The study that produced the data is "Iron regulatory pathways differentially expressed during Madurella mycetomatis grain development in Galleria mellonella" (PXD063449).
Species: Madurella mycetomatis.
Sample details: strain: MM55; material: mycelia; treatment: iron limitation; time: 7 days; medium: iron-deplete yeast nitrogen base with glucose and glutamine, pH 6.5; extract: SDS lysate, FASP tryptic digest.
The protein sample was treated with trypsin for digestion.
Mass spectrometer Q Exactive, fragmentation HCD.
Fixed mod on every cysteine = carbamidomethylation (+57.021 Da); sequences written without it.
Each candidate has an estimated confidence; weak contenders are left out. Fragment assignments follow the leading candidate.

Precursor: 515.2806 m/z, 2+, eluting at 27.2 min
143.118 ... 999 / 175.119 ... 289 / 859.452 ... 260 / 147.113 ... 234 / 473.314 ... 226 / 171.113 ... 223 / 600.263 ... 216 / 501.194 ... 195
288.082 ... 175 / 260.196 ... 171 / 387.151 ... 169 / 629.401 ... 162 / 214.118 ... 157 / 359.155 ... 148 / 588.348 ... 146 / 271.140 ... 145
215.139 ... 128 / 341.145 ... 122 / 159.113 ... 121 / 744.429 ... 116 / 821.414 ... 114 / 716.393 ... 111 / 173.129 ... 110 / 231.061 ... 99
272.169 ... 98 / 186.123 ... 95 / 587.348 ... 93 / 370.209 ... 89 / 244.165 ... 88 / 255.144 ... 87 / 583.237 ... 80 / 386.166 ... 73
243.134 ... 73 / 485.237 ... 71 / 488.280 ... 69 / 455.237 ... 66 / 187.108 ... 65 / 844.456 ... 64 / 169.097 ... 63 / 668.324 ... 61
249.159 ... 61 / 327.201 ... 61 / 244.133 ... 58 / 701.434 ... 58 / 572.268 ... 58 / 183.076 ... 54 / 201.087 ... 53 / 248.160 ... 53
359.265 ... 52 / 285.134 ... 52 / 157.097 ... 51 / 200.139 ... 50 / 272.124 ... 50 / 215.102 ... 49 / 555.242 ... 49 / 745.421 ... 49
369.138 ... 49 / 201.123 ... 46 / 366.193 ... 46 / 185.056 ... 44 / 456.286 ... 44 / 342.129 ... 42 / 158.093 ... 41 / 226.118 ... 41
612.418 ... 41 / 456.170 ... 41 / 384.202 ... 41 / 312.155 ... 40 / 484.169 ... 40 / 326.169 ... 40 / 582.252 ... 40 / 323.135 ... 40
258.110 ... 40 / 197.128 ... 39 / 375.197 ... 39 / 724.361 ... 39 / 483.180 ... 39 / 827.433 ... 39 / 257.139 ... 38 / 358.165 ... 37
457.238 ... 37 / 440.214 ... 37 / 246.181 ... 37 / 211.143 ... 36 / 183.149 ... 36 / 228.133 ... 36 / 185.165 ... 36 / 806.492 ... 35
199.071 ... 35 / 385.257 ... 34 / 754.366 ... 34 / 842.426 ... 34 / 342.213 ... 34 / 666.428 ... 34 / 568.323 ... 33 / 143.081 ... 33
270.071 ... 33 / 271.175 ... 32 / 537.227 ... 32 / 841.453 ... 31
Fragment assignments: y1 +K 147.113, y2 +I 260.196, y3 +V 359.265, y4 +N 473.314, y6 +GV 629.401, y7 +D 744.429, y8 +D 859.452, b2 +AV 171.113, y4-NH3 456.286, y8-H2O 841.453, y8-NH3 842.426, a2 143.118, internal-GVN 271.140, internal-DGV 272.124, internal-DDG 288.082, internal-NVI 327.201, internal-GVNV 370.209, internal-DGVN 386.166, internal-VDDG 387.151
Proposed peptides:
1) AVDDGVNVIK	very high
Mods: none | Formula: C44H76N12O16 | Monoisotopic mass: 1028.5502 Da | Precursor error: -3.5 ppm | Share of listed intensity explained: 39% | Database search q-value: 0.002 | Protein: T-complex protein 1 subunit theta (MMYC01_200270, A0A175WI89) | Taxon: Madurella mycetomatis